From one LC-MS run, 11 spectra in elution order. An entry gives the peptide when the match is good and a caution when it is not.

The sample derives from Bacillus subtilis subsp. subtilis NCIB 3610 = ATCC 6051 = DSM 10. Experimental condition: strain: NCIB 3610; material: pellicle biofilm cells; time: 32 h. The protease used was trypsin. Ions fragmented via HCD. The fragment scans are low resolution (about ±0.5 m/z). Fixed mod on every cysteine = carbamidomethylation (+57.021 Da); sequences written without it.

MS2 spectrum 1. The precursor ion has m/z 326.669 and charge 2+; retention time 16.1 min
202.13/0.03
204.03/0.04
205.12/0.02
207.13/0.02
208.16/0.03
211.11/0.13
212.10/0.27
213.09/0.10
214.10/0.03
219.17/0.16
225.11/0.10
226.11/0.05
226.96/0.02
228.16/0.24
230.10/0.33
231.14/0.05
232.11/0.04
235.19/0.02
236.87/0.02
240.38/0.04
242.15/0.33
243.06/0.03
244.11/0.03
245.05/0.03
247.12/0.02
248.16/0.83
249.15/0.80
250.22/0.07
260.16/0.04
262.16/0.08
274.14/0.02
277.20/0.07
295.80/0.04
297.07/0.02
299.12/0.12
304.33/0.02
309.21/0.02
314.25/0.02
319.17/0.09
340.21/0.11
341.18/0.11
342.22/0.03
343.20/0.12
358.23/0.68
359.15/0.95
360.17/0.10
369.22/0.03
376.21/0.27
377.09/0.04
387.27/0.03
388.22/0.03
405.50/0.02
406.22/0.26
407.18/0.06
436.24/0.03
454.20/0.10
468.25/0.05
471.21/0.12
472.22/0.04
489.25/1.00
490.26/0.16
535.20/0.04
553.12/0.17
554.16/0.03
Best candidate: none found
Neutral mass: 651.323 Da

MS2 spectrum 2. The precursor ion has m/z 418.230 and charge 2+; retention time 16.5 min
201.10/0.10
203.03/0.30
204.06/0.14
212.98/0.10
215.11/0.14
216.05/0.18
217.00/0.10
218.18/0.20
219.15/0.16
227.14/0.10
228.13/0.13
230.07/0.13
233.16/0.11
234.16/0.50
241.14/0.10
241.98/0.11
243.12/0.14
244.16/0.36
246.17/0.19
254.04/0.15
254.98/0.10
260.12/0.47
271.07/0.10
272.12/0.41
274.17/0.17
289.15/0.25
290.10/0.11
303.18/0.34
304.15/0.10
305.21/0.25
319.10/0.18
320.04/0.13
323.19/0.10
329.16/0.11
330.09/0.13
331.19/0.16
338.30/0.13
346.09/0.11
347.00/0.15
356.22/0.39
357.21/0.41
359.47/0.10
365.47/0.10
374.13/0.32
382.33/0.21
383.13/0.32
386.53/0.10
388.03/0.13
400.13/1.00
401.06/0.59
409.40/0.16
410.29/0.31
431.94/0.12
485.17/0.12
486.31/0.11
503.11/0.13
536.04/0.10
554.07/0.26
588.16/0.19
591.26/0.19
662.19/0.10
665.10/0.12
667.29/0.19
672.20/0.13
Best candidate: ATGLCKGK as its M+1 isotope
Certainty: very low
Competing matches: nothing close
Neutral mass: 834.445 Da (M+1 peak)
Annotation:
201.10/0.10 <?>
203.03/0.30 <?>
204.06/0.14 <?>
212.98/0.10 <?>
215.11/0.14 <?>
216.05/0.18 <?>
217.00/0.10 <?>
218.18/0.20 <?>
219.15/0.16 <?>
227.14/0.10 <?>
228.13/0.13 <?>
230.07/0.13 <b3>
233.16/0.11 <?>
234.16/0.50 <?>
241.14/0.10 <?>
241.98/0.11 <?>
243.12/0.14 <?>
244.16/0.36 <?>
246.17/0.19 <?>
254.04/0.15 <?>
254.98/0.10 <?>
260.12/0.47 <?>
271.07/0.10 <?>
272.12/0.41 <?>
274.17/0.17 <?>
289.15/0.25 <?>
290.10/0.11 <?>
303.18/0.34 <y5++>
304.15/0.10 <?>
305.21/0.25 <?>
319.10/0.18 <?>
320.04/0.13 <?>
323.19/0.10 <?>
329.16/0.11 <?>
330.09/0.13 <?>
331.19/0.16 <?>
338.30/0.13 <?>
346.09/0.11 <?>
347.00/0.15 <?>
356.22/0.39 <?>
357.21/0.41 <?>
359.47/0.10 <?>
365.47/0.10 <?>
374.13/0.32 <?>
382.33/0.21 <?>
383.13/0.32 <?>
386.53/0.10 <?>
388.03/0.13 <?>
400.13/1.00 <?>
401.06/0.59 <?>
409.40/0.16 <?>
410.29/0.31 <?>
431.94/0.12 <?>
485.17/0.12 <b5-H2O>
486.31/0.11 <?>
503.11/0.13 <b5>
536.04/0.10 <?>
554.07/0.26 <?>
588.16/0.19 <?>
591.26/0.19 <?>
662.19/0.10 <?>
665.10/0.12 <?>
667.29/0.19 <?>
672.20/0.13 <?>

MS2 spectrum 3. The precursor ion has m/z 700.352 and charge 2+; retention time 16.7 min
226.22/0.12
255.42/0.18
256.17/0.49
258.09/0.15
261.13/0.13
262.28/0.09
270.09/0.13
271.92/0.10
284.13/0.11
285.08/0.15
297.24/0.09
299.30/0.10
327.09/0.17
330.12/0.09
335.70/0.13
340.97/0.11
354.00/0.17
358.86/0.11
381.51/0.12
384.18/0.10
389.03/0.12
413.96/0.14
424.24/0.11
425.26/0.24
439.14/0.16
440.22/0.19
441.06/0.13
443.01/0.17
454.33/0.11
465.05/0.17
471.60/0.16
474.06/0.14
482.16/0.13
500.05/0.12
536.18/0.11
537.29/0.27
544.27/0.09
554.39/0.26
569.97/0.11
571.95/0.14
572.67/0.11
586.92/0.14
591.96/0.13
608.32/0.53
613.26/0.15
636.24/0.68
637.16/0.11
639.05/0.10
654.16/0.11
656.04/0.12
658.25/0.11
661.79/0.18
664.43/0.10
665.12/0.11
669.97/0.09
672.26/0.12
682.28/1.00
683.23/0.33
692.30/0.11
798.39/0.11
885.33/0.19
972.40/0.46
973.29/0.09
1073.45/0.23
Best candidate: ALAATSSHNATAER
Certainty: high
Competing matches: nothing close
PTMs: none
Intensity explained: 22%
From protein: Stage V sporulation protein AD (spoVAD, P40869)
Neutral mass: 1398.689 Da
Annotation:
226.22/0.12 <?>
255.42/0.18 <?>
256.17/0.49 <b3>
258.09/0.15 <?>
261.13/0.13 <?>
262.28/0.09 <?>
270.09/0.13 <?>
271.92/0.10 <?>
284.13/0.11 <?>
285.08/0.15 <?>
297.24/0.09 <?>
299.30/0.10 <?>
327.09/0.17 <b4>
330.12/0.09 <?>
335.70/0.13 <?>
340.97/0.11 <?>
354.00/0.17 <?>
358.86/0.11 <?>
381.51/0.12 <?>
384.18/0.10 <?>
389.03/0.12 <?>
413.96/0.14 <?>
424.24/0.11 <?>
425.26/0.24 <?>
439.14/0.16 <?>
440.22/0.19 <?>
441.06/0.13 <?>
443.01/0.17 <?>
454.33/0.11 <?>
465.05/0.17 <?>
471.60/0.16 <?>
474.06/0.14 <?>
482.16/0.13 <?>
500.05/0.12 <?>
536.18/0.11 <?>
537.29/0.27 <y10++>
544.27/0.09 <?>
554.39/0.26 <?>
569.97/0.11 <?>
571.95/0.14 <?>
572.67/0.11 <?>
586.92/0.14 <?>
591.96/0.13 <?>
608.32/0.53 <y12++>
613.26/0.15 <?>
636.24/0.68 <?>
637.16/0.11 <?>
639.05/0.10 <?>
654.16/0.11 <?>
656.04/0.12 <?>
658.25/0.11 <?>
661.79/0.18 <?>
664.43/0.10 <?>
665.12/0.11 <?>
669.97/0.09 <?>
672.26/0.12 <?>
682.28/1.00 <?>
683.23/0.33 <?>
692.30/0.11 <?>
798.39/0.11 <y7>
885.33/0.19 <y8>
972.40/0.46 <y9>
973.29/0.09 <y9 13C>
1073.45/0.23 <y10>

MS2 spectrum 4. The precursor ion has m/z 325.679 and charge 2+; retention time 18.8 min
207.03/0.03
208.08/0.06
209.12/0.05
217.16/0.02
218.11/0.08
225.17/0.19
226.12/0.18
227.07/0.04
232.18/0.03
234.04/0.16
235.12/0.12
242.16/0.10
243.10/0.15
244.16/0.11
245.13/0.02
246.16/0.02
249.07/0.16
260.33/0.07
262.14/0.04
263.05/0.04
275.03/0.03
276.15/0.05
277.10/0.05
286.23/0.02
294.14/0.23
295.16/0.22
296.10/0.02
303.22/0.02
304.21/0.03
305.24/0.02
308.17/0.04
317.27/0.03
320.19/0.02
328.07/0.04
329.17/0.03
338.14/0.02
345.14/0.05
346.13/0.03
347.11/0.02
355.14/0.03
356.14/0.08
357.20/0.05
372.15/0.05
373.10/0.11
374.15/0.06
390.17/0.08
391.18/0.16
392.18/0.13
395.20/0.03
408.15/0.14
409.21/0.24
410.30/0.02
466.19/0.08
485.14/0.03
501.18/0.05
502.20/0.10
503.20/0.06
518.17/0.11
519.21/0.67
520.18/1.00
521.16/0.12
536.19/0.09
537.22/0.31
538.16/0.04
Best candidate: no peptide assigned
Neutral mass: 649.343 Da

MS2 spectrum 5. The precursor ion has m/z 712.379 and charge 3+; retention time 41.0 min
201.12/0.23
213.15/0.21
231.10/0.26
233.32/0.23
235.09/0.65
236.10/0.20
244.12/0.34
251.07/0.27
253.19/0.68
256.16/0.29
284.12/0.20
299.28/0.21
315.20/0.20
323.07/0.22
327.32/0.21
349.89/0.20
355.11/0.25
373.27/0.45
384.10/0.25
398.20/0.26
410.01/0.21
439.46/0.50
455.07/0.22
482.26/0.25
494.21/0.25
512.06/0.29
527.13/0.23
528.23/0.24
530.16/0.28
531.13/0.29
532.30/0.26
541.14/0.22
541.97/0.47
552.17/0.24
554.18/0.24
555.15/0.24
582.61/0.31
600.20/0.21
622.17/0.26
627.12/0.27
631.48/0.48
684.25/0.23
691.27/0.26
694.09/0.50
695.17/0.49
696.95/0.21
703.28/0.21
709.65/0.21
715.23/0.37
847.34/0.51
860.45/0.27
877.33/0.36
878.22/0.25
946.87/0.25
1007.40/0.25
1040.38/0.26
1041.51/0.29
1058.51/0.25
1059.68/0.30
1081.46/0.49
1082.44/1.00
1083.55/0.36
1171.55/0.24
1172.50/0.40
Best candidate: no peptide assigned
Neutral mass: 2134.115 Da

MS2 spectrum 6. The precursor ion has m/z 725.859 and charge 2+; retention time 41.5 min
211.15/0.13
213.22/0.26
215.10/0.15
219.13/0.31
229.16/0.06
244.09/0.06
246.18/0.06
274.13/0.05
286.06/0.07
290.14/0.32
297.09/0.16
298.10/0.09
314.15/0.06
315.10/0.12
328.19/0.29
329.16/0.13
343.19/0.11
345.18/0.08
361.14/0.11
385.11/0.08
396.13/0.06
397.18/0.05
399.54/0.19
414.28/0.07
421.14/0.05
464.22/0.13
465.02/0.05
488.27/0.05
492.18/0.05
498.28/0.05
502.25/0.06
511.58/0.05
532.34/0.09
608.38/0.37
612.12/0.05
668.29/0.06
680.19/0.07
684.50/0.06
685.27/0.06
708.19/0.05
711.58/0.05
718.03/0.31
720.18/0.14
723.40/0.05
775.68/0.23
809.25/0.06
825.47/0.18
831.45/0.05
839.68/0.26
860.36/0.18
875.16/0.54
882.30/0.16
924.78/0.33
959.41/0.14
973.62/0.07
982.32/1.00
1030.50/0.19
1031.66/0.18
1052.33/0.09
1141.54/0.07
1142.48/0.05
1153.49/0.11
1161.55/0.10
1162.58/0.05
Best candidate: no reliable match
Neutral mass: 1449.703 Da

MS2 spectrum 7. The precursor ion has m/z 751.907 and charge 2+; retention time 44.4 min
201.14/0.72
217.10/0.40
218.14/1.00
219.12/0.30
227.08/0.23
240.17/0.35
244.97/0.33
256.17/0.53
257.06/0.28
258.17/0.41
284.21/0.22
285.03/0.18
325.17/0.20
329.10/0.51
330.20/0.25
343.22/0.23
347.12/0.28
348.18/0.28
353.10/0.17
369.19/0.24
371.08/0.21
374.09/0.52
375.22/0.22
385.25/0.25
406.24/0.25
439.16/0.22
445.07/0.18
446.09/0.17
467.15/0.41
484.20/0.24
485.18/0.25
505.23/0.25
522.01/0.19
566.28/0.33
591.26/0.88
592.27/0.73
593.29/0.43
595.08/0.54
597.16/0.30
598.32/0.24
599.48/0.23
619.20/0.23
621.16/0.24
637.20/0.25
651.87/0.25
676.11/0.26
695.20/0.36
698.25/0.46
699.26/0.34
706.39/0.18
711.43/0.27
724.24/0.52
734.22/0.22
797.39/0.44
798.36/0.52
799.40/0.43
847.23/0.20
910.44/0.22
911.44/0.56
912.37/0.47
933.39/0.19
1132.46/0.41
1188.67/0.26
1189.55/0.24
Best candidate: LGSIGDIDINVTTGK
Certainty: fairly high
Competing matches: nothing close
PTMs: none
Intensity explained: 13%
From protein: Probable sporulation protein YlmC (ylmC, O31725)
Neutral mass: 1501.799 Da
Annotation:
201.14/0.72 <?>
217.10/0.40 <?>
218.14/1.00 <?>
219.12/0.30 <?>
227.08/0.23 <?>
240.17/0.35 <b3-H2O>
244.97/0.33 <?>
256.17/0.53 <?>
257.06/0.28 <?>
258.17/0.41 <b3>
284.21/0.22 <?>
285.03/0.18 <?>
325.17/0.20 <?>
329.10/0.51 <?>
330.20/0.25 <?>
343.22/0.23 <a4>
347.12/0.28 <?>
348.18/0.28 <?>
353.10/0.17 <b4-H2O>
369.19/0.24 <?>
371.08/0.21 <b4>
374.09/0.52 <?>
375.22/0.22 <?>
385.25/0.25 <?>
406.24/0.25 <y4>
439.16/0.22 <?>
445.07/0.18 <?>
446.09/0.17 <?>
467.15/0.41 <?>
484.20/0.24 <?>
485.18/0.25 <?>
505.23/0.25 <y5>
522.01/0.19 <?>
566.28/0.33 <?>
591.26/0.88 <?>
592.27/0.73 <?>
593.29/0.43 <?>
595.08/0.54 <?>
597.16/0.30 <?>
598.32/0.24 <?>
599.48/0.23 <?>
619.20/0.23 <y6>
621.16/0.24 <?>
637.20/0.25 <?>
651.87/0.25 <?>
676.11/0.26 <?>
695.20/0.36 <?>
698.25/0.46 <?>
699.26/0.34 <?>
706.39/0.18 <?>
711.43/0.27 <?>
724.24/0.52 <?>
734.22/0.22 <?>
797.39/0.44 <?>
798.36/0.52 <?>
799.40/0.43 <?>
847.23/0.20 <y8>
910.44/0.22 <?>
911.44/0.56 <?>
912.37/0.47 <?>
933.39/0.19 <?>
1132.46/0.41 <y11>
1188.67/0.26 <?>
1189.55/0.24 <?>

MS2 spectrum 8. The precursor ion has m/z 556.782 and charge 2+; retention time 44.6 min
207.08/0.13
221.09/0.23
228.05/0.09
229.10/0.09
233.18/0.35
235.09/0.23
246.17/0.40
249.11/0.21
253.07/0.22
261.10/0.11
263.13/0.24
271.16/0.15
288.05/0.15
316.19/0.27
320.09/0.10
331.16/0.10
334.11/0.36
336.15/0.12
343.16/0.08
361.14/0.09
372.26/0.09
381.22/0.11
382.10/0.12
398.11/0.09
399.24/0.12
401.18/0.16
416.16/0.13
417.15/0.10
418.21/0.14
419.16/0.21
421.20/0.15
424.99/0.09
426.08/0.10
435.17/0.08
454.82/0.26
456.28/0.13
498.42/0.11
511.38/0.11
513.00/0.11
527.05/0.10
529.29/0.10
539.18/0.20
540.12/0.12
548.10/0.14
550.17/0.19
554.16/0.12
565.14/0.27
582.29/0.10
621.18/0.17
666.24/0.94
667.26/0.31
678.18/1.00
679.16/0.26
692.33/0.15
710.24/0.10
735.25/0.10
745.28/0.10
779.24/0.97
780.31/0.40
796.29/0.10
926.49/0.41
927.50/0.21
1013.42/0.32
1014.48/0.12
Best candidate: ADFITFGDVK
Certainty: fairly high
Competing matches: nothing close
PTMs: none
Intensity explained: 38%
From protein: Putative uncharacterized protein YvcB (yvcB, O06966)
Neutral mass: 1111.549 Da
Annotation:
207.08/0.13 <?>
221.09/0.23 <?>
228.05/0.09 <?>
229.10/0.09 <y2-NH3>
233.18/0.35 <?>
235.09/0.23 <?>
246.17/0.40 <y2>
249.11/0.21 <?>
253.07/0.22 <?>
261.10/0.11 <?>
263.13/0.24 <?>
271.16/0.15 <?>
288.05/0.15 <?>
316.19/0.27 <?>
320.09/0.10 <?>
331.16/0.10 <?>
334.11/0.36 <b3>
336.15/0.12 <?>
343.16/0.08 <y3-H2O>
361.14/0.09 <y3>
372.26/0.09 <?>
381.22/0.11 <?>
382.10/0.12 <?>
398.11/0.09 <?>
399.24/0.12 <?>
401.18/0.16 <y4-NH3>
416.16/0.13 <?>
417.15/0.10 <?>
418.21/0.14 <y4>
419.16/0.21 <a4>
421.20/0.15 <?>
424.99/0.09 <?>
426.08/0.10 <?>
435.17/0.08 <?>
454.82/0.26 <?>
456.28/0.13 <?>
498.42/0.11 <?>
511.38/0.11 <?>
513.00/0.11 <?>
527.05/0.10 <?>
529.29/0.10 <?>
539.18/0.20 <?>
540.12/0.12 <?>
548.10/0.14 <?>
550.17/0.19 <?>
554.16/0.12 <?>
565.14/0.27 <y5>
582.29/0.10 <?>
621.18/0.17 <?>
666.24/0.94 <y6>
667.26/0.31 <y6 13C>
678.18/1.00 <?>
679.16/0.26 <?>
692.33/0.15 <?>
710.24/0.10 <?>
735.25/0.10 <?>
745.28/0.10 <?>
779.24/0.97 <y7>
780.31/0.40 <y7 13C>
796.29/0.10 <?>
926.49/0.41 <y8>
927.50/0.21 <y8 13C>
1013.42/0.32 <?>
1014.48/0.12 <?>

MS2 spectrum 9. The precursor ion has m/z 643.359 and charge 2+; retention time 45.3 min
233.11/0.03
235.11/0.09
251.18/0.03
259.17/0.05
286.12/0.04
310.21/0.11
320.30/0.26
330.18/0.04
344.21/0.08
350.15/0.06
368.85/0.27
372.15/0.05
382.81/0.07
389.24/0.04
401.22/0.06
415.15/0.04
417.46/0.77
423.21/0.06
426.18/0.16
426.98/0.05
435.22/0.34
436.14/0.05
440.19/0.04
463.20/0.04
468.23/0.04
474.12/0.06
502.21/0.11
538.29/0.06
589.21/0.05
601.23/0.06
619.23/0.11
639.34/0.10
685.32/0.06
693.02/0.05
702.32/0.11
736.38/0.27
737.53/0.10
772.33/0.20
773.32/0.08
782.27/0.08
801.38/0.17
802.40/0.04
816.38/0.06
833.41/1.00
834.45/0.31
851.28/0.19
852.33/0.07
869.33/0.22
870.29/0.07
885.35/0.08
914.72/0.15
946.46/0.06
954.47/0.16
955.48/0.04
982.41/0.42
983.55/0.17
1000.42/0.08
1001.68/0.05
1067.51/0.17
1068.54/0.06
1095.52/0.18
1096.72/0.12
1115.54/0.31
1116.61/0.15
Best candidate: GSNLLVLDEGIR
Certainty: medium
Competing matches: nothing close
Neutral mass: 1284.703 Da
Annotation:
233.11/0.03 <?>
235.11/0.09 <?>
251.18/0.03 <?>
259.17/0.05 <b3>
286.12/0.04 <?>
310.21/0.11 <?>
320.30/0.26 <?>
330.18/0.04 <?>
344.21/0.08 <a4>
350.15/0.06 <?>
368.85/0.27 <?>
372.15/0.05 <b4>
382.81/0.07 <?>
389.24/0.04 <?>
401.22/0.06 <y7++>
415.15/0.04 <?>
417.46/0.77 <?>
423.21/0.06 <?>
426.18/0.16 <?>
426.98/0.05 <?>
435.22/0.34 <?>
436.14/0.05 <?>
440.19/0.04 <?>
463.20/0.04 <?>
468.23/0.04 <b5-NH3>
474.12/0.06 <y4>
502.21/0.11 <?>
538.29/0.06 <?>
589.21/0.05 <y5>
601.23/0.06 <?>
619.23/0.11 <?>
639.34/0.10 <?>
685.32/0.06 <y6-NH3>
693.02/0.05 <?>
702.32/0.11 <y6>
736.38/0.27 <?>
737.53/0.10 <?>
772.33/0.20 <?>
773.32/0.08 <?>
782.27/0.08 <?>
801.38/0.17 <y7>
802.40/0.04 <y7 13C>
816.38/0.06 <?>
833.41/1.00 <?>
834.45/0.31 <?>
851.28/0.19 <?>
852.33/0.07 <?>
869.33/0.22 <?>
870.29/0.07 <?>
885.35/0.08 <?>
914.72/0.15 <y8>
946.46/0.06 <?>
954.47/0.16 <?>
955.48/0.04 <?>
982.41/0.42 <?>
983.55/0.17 <?>
1000.42/0.08 <?>
1001.68/0.05 <?>
1067.51/0.17 <?>
1068.54/0.06 <?>
1095.52/0.18 <?>
1096.72/0.12 <?>
1115.54/0.31 <?>
1116.61/0.15 <?>

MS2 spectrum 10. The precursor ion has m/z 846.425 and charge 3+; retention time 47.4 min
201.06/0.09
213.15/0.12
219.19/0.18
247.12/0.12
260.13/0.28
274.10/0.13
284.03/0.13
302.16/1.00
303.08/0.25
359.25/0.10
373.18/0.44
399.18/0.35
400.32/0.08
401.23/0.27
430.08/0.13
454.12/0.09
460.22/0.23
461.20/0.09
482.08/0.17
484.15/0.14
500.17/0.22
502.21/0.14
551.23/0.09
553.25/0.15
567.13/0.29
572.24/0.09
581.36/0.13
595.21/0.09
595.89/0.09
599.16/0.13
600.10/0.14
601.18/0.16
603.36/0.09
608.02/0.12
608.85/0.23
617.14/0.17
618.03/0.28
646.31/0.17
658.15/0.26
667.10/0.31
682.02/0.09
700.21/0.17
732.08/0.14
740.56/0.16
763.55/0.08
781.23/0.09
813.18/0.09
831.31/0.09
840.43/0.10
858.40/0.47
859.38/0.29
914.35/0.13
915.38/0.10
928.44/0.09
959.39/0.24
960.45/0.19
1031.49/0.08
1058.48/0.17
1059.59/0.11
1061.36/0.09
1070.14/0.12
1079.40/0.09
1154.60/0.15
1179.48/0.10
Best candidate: unassigned
Neutral mass: 2536.253 Da

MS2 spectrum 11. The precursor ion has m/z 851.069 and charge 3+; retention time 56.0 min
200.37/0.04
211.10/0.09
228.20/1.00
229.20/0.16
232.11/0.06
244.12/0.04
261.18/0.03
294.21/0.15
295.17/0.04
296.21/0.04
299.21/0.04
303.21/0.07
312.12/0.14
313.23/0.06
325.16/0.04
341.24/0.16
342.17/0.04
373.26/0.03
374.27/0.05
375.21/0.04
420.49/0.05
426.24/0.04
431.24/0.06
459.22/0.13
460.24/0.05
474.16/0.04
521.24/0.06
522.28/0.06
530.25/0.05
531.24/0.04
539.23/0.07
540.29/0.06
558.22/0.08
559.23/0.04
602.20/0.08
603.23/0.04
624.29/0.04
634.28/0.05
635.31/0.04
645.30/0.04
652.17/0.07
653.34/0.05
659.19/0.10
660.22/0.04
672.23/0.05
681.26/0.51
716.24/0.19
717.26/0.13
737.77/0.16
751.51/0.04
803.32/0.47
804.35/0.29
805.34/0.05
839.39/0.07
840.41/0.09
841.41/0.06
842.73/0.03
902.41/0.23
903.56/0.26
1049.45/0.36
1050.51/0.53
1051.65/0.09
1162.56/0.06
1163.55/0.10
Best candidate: none found
Neutral mass: 2550.185 Da